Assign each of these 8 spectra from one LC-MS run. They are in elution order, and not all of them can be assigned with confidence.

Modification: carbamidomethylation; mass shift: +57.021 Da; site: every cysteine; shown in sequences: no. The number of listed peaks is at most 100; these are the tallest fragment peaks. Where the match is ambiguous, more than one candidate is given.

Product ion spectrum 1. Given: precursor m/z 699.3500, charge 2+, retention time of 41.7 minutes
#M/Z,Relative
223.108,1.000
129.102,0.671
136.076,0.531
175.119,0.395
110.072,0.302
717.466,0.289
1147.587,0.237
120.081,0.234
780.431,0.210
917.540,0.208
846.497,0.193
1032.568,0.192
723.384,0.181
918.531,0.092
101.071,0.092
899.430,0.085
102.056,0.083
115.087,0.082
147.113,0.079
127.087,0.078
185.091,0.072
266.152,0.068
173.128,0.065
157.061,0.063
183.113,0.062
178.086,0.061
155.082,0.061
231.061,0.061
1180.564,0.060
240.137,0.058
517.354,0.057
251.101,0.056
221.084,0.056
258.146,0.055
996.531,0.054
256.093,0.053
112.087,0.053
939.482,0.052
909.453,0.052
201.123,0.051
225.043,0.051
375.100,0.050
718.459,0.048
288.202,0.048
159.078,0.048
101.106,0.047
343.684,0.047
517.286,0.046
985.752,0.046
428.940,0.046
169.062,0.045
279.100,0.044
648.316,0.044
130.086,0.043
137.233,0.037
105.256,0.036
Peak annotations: 101.106 -> immonium K | 102.056 -> immonium E | 112.087 -> immonium R-NH3 | 136.076 -> immonium Y | 173.128 -> internal SL-CO | 175.119 -> y1 | 183.113 -> internal SL-H2O | 201.123 -> internal SL | 223.108 -> a2 | 231.061 -> internal DD | 251.101 -> b2 | 288.202 -> y2 | 517.354 -> y4 | 717.466 -> y6 | 846.497 -> y7 | 917.540 -> y8 | 1032.568 -> y9 | 1147.587 -> y10
Potential peptides:
  SYDDAESLKTLR (secure, 99%)
Species: Homo sapiens | Precursor neutral mass: 1396.685 Da

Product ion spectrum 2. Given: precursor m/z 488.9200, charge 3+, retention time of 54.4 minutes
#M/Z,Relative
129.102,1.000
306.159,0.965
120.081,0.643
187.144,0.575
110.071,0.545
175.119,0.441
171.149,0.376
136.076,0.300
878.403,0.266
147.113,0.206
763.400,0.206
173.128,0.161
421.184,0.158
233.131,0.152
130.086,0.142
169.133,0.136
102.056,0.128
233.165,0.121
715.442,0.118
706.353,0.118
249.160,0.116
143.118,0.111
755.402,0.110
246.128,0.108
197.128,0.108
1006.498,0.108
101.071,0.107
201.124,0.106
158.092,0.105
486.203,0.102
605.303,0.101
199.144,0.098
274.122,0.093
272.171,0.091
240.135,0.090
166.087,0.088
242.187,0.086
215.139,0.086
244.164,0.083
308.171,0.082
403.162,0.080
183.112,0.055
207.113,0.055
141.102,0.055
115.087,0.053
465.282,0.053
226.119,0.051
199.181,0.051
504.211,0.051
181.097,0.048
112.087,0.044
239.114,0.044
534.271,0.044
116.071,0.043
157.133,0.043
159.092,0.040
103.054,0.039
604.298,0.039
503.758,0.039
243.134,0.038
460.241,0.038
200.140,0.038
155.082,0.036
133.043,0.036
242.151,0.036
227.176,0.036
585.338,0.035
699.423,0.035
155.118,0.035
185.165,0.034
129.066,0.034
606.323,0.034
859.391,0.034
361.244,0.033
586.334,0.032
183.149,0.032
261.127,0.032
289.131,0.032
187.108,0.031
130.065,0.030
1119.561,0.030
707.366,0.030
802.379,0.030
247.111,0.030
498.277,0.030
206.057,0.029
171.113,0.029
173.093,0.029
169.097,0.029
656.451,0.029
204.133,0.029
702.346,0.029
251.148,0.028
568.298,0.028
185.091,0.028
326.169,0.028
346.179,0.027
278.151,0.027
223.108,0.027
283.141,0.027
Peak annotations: 112.087 -> immonium R-NH3 | 158.092 -> y1-NH3 | 171.149 -> a2 | 175.119 -> y1 | 199.144 -> b2 | 289.131 -> y2-NH3 | 306.159 -> y2 | 346.179 -> b3 | 421.184 -> y3 | 503.758 -> y9++ | 534.271 -> y4 | 605.303 -> y5 | 706.353 -> y6 | 878.403 -> y8 | 1006.498 -> y9
Potential peptides:
  VVM[Oxidation]LKGDTALDMR (probable, 90%)
Species: Homo sapiens | Precursor neutral mass: 1463.738 Da

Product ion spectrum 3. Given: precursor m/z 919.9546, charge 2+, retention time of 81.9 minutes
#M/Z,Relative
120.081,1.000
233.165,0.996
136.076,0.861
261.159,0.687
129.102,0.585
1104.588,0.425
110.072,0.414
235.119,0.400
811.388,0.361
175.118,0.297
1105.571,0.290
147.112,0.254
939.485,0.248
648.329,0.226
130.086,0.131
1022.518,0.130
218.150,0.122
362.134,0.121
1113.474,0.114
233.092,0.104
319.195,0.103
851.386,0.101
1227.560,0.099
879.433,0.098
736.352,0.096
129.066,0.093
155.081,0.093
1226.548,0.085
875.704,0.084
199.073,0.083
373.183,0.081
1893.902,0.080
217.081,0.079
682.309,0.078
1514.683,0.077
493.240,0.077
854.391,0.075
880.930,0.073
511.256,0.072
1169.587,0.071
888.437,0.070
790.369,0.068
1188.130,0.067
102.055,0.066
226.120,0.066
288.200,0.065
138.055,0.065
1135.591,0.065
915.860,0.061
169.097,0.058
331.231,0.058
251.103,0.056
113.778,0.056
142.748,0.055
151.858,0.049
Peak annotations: 102.055 -> immonium E | 120.081 -> immonium F | 129.102 -> y1-H2O | 130.086 -> y1-NH3 | 136.076 -> immonium Y | 147.112 -> y1 | 199.073 -> internal SE-H2O | 217.081 -> internal SE | 218.150 -> y2 | 233.092 -> internal YS-H2O | 233.165 -> a2 | 251.103 -> internal YS | 261.159 -> b2 | 319.195 -> y3 | 493.240 -> b4-H2O | 511.256 -> b4 | 648.329 -> y6 | 811.388 -> y7 | 939.485 -> y8 | 1022.518 -> y9-CH4SO
Potential peptides:
  FLYSELM[Oxidation]KYNSQTAK (secure, 99%)
Species: Homo sapiens | Precursor neutral mass: 1837.895 Da

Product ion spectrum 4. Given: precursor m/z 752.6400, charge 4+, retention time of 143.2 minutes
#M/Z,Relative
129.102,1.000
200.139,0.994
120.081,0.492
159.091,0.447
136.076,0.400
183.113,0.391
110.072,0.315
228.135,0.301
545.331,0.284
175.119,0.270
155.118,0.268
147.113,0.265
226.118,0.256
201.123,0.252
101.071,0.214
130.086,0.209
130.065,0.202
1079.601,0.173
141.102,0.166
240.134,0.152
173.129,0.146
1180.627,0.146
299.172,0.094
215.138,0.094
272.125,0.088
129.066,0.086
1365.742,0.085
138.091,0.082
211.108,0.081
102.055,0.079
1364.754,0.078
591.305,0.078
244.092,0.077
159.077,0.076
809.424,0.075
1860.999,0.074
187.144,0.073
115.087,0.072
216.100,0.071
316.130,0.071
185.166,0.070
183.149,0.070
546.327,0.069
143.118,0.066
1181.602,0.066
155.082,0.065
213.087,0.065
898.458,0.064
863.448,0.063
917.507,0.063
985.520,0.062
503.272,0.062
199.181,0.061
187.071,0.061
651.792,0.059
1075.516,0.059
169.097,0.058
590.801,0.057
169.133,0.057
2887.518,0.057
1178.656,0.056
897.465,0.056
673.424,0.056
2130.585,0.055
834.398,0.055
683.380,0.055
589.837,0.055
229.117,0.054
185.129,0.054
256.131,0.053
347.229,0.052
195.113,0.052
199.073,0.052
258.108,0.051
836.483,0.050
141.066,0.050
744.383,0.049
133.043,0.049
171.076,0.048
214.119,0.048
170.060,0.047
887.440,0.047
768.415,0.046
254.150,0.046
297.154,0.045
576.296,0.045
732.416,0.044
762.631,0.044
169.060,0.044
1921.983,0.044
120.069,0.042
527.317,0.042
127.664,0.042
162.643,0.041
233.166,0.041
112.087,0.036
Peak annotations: 102.055 -> immonium E | 129.102 -> y1-H2O | 130.086 -> y1-NH3 | 136.076 -> immonium Y | 147.113 -> y1 | 159.091 -> immonium W | 200.139 -> a2 | 211.108 -> b2-NH3 | 228.135 -> b2 | 299.172 -> b3 | 347.229 -> y3 | 527.317 -> y5-H2O | 545.331 -> y5 | 589.837 -> y10++ | 651.792 -> b12++ | 673.424 -> y6 | 836.483 -> y7 | 887.440 -> b23+++ | 917.507 -> y15++ | 1079.601 -> y9 | 1178.656 -> y10 | 1364.754 -> y11
Potential peptides:
  NLADDSSENKVENLLWVDKYKPTSLK isolated at M+1 (favoured, 80%)
  NLADDSSEN[Deamidated]KVENLLWVDKYKPTSLK (outside chance, 5%)
The extra dalton could be deamidation or an isotope peak.
Species: Homo sapiens | Precursor neutral mass: 3006.531 Da (M+1 peak)

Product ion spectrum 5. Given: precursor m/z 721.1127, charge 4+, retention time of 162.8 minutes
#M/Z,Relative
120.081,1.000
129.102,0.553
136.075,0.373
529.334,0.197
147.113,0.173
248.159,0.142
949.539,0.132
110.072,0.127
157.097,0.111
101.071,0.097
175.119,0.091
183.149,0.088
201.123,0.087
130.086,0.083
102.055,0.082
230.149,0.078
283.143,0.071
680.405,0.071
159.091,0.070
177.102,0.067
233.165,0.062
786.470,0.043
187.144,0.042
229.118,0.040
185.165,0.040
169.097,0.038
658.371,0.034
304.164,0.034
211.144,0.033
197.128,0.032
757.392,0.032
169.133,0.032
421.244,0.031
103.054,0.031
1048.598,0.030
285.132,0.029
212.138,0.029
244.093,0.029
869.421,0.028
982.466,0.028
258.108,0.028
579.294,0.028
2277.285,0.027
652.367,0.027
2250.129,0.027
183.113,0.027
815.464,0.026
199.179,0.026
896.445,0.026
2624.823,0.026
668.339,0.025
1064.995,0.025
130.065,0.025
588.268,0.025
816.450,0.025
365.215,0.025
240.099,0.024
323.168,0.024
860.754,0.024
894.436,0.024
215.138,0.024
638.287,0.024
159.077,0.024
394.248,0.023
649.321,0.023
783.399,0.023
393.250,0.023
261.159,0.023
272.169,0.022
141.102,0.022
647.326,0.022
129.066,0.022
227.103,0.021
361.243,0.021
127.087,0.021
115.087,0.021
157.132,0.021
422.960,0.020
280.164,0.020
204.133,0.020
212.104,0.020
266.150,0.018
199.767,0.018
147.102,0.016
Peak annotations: 101.071 -> immonium Q | 102.055 -> immonium E | 120.081 -> immonium F | 129.102 -> a2 | 130.086 -> y1-NH3 | 136.075 -> immonium Y | 141.102 -> internal PA-CO | 147.113 -> y1 | 157.097 -> b2 | 159.077 -> internal GT | 169.097 -> internal PA | 187.144 -> internal IT-CO | 197.128 -> internal IT-H2O | 201.123 -> internal DL-CO | 215.138 -> internal IT | 227.103 -> internal EP | 229.118 -> internal DL | 230.149 -> y2-H2O | 240.099 -> internal EQ-H2O | 248.159 -> y2 | 258.108 -> internal EQ | 304.164 -> b3 | 361.243 -> y3 | 529.334 -> y5 | 658.371 -> y6 | 786.470 -> y7 | 896.445 -> y15-H2O++ | 949.539 -> y8 | 1048.598 -> y9
Potential peptides:
  VGFYGTKFGDLDEQEFVYKEPAITK (probable, 90%)
Species: Homo sapiens | Precursor neutral mass: 2880.422 Da

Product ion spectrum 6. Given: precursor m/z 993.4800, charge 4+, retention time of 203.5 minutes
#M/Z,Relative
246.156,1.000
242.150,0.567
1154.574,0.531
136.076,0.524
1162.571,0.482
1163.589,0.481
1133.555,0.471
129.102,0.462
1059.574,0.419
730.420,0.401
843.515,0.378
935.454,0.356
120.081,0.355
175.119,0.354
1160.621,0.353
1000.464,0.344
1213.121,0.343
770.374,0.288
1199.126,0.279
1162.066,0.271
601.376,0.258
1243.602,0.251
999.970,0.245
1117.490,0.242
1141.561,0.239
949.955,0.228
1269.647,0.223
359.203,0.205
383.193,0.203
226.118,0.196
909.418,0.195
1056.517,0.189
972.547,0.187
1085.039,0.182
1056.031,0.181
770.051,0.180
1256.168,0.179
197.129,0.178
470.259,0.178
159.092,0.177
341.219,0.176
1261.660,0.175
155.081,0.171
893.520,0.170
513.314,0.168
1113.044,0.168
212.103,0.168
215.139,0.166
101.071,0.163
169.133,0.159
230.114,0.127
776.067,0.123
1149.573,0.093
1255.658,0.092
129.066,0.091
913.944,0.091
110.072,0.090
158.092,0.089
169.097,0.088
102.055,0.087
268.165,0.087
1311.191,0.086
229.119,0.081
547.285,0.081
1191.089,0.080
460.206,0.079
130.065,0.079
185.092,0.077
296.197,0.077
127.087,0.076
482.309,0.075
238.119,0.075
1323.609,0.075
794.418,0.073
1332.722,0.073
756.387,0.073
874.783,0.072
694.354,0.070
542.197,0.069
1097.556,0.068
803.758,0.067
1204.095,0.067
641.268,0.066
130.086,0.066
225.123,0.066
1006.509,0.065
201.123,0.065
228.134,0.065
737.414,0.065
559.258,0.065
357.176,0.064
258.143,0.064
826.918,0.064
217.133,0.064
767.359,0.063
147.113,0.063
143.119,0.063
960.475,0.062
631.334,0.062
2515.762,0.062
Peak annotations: 101.071 -> immonium Q | 102.055 -> immonium E | 120.081 -> immonium F | 136.076 -> immonium Y | 158.092 -> y1-NH3 | 175.119 -> y1 | 212.103 -> internal GPG | 225.123 -> b2-NH3 | 242.150 -> b2 | 246.156 -> y2 | 268.165 -> internal PAV | 341.219 -> b3 | 357.176 -> internal QVE | 383.193 -> internal PAVD | 470.259 -> b4 | 547.285 -> y5 | 694.354 -> y6 | 737.414 -> b7 | 935.454 -> y17++ | 999.970 -> y18++ | 1000.464 -> y18++ isotope | 1056.517 -> y19++ | 1085.039 -> y20++ | 1097.556 -> b11 | 1133.555 -> y21++ | 1162.066 -> y22++ | 1162.571 -> y22++ isotope | 1243.602 -> y23++ | 1323.609 -> y24++
Potential peptides:
  LQVEPAVDTSGVQCYGPGIEGQGVFREATTEFSVDAR isolated at M+1 (probable, 90%)
Species: Homo sapiens | Precursor neutral mass: 3969.891 Da (M+1 peak)

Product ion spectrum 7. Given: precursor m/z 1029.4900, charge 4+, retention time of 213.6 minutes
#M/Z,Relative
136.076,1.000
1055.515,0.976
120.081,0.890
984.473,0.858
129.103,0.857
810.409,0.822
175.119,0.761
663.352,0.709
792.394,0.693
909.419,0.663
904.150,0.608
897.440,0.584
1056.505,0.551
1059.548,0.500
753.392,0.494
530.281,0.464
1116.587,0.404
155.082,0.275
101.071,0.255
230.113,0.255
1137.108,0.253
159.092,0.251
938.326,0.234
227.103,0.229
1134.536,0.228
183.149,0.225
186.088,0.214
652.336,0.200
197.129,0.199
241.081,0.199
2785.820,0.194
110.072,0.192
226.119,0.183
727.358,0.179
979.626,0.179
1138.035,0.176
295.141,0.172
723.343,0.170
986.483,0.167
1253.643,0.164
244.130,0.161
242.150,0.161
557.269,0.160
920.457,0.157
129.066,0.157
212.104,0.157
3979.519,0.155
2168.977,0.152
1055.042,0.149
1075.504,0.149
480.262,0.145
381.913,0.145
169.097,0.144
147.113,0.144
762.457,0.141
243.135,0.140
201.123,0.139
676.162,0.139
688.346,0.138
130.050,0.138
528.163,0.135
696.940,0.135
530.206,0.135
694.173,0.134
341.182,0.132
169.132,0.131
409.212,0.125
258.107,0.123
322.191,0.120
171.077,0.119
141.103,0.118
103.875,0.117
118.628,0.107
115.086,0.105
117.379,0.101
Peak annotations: 101.071 -> immonium Q | 120.081 -> immonium F | 136.076 -> immonium Y | 159.092 -> immonium W | 169.097 -> b2-NH3 | 175.119 -> y1 | 186.088 -> internal QG | 201.123 -> internal VT | 212.104 -> internal TQ-H2O | 226.119 -> internal PQ | 230.113 -> internal TQ | 243.135 -> internal EI | 244.130 -> internal DK | 258.107 -> internal QE | 295.141 -> internal FF | 341.182 -> internal PDK | 652.336 -> y5 | 723.343 -> b6 | 753.392 -> y6 | 792.394 -> y7-H2O | 810.409 -> y7 | 897.440 -> y8 | 909.419 -> b7 | 984.473 -> y9 | 1055.515 -> y10 | 1134.536 -> b9 | 1138.035 -> b18++
Potential peptides:
  KGFDFQWPQPDKPM[Oxidation]FFYVTQGQEEIASSGTSYLNR (probable, 90%)
Species: Homo sapiens | Precursor neutral mass: 4113.931 Da

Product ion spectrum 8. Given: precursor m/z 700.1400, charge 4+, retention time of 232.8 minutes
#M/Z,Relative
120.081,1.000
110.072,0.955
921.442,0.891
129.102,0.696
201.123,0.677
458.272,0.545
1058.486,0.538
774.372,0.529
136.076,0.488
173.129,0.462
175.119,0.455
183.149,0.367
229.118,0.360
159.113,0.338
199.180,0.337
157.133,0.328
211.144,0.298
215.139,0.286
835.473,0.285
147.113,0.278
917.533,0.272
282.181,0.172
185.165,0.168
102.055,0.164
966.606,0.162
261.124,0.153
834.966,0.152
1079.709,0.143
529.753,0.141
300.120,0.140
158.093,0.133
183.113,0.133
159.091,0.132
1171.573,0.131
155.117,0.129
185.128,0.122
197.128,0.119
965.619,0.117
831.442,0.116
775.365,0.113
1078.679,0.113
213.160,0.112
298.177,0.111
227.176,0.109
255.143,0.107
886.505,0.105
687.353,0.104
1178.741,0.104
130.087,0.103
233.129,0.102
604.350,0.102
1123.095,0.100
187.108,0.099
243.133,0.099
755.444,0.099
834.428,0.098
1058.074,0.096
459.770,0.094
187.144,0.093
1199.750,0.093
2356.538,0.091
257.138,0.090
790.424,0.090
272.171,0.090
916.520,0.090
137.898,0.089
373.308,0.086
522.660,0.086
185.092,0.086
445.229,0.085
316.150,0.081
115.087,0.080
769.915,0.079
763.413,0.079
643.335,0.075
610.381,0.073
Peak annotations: 102.055 -> immonium E | 110.072 -> immonium H | 120.081 -> immonium F | 136.076 -> immonium Y | 158.093 -> y1-NH3 | 159.113 -> internal SV-CO | 173.129 -> a2 | 175.119 -> y1 | 183.113 -> b2-H2O | 187.108 -> internal SV | 187.144 -> internal IT-CO | 197.128 -> internal VP | 199.180 -> internal IL-CO | 201.123 -> b2 | 215.139 -> internal IT | 227.176 -> internal IL | 229.118 -> internal VE | 233.129 -> internal PY-CO | 243.133 -> internal EI | 255.143 -> y2-NH3 | 261.124 -> internal PY | 272.171 -> y2 | 282.181 -> b3-H2O | 316.150 -> internal SVE | 458.272 -> y4 | 529.753 -> y9++ | 774.372 -> y7 | 921.442 -> y8 | 1171.573 -> y10
Potential peptides:
  LSVEILLDRITPYLLHFSNDSVPR (probable, 90%)
Species: Homo sapiens | Precursor neutral mass: 2796.531 Da

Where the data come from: This sample is of Homo sapiens origin. Experimental condition: material: fibroblast cells; treatment: interleukin 1-beta; extract: nuclear protein fraction; method: data-dependent LC-MS/MS, Q Exactive, label-free. The digestion used trypsin. Fragmentation mode: HCD.